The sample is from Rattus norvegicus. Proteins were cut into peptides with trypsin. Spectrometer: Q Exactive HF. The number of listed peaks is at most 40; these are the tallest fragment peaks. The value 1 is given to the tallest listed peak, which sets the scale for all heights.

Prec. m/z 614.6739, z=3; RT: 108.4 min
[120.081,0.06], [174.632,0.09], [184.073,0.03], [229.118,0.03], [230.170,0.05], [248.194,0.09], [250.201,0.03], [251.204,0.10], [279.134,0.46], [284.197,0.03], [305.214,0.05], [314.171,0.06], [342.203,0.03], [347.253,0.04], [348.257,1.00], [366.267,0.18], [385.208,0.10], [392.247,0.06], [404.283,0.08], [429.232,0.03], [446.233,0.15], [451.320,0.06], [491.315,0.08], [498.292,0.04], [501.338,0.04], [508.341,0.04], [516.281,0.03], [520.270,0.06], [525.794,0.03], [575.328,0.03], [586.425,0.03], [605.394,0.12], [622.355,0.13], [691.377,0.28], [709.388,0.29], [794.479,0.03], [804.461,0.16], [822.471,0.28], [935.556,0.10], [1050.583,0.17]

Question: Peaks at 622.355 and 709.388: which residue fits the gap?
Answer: For a gap of 87.033, the match is serine (S), with residue mass 87.032.

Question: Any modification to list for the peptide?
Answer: Yes, it carries a TMTpro tag on the N-terminus.

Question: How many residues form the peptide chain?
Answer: It has 14 residues.

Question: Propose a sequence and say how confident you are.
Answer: (tmtpro)-SVMSIIDVVAIMPY [99%]

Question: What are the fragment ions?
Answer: int. ID (229.118); y2 (279.134); int. VAI (284.197); tag ion (305.214); int. DVV (314.171); int. IID (342.203); int. DVVA (385.208); b1 (392.247); int. SIID (429.232); b2 (491.315); b3 (622.355); b4-H2O (691.377); b4 (709.388); a5 (794.479); b5-H2O (804.461); b5 (822.471); b6 (935.556); b7 (1050.583)

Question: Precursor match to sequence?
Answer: By calculation the m/z is 614.6740, which means an error of -0.2 ppm.